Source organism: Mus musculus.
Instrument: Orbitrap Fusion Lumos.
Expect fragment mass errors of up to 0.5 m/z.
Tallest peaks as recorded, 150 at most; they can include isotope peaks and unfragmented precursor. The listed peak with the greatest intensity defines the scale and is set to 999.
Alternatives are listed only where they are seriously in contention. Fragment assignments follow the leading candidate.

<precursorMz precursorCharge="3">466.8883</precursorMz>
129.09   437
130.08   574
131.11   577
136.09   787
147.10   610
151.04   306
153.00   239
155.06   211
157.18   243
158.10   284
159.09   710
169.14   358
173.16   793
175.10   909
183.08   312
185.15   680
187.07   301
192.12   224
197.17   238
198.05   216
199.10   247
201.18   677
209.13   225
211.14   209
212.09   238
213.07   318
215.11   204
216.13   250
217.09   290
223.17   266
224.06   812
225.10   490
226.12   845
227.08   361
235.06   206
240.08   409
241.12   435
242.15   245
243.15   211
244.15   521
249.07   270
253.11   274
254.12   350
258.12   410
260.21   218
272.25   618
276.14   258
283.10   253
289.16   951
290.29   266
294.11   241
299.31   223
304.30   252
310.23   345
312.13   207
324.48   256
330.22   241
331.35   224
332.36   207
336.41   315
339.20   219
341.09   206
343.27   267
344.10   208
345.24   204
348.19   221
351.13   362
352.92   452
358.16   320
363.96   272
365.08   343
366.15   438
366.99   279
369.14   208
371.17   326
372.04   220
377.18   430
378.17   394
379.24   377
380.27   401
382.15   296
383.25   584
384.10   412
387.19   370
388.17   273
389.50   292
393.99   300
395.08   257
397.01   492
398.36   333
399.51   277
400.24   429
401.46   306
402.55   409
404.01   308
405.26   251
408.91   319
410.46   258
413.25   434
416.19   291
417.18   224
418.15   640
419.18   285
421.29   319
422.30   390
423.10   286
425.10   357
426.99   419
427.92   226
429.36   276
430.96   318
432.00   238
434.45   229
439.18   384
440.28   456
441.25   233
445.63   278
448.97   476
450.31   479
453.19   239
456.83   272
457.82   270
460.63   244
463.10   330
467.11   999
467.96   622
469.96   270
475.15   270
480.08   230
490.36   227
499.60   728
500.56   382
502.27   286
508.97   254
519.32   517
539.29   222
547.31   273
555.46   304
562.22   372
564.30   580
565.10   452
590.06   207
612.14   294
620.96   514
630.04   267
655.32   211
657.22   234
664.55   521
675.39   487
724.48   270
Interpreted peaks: y1 (147.10), a2 (173.16), b2 (201.18), a3 (244.15), b3 (272.25), y2 (276.14), b4 (400.24), b8²⁺ (426.99), y5 (547.31)
Peptide: EAAQVT[Phospho]ATSLAEK
Est. probability: 0.85
Could also be: EAAQVTAT[Phospho]SLAEK (prob. 0.15)
Localization is not certain.
Mods: phosphorylation on T6; Formula: C55H96N15O25P; Precursor mass error: -0.6 ppm; Matched intensity: 9%; Cleavages seen: 6 of 12; Stretches of unproven order: E1-A2, V5-T8, S9-A11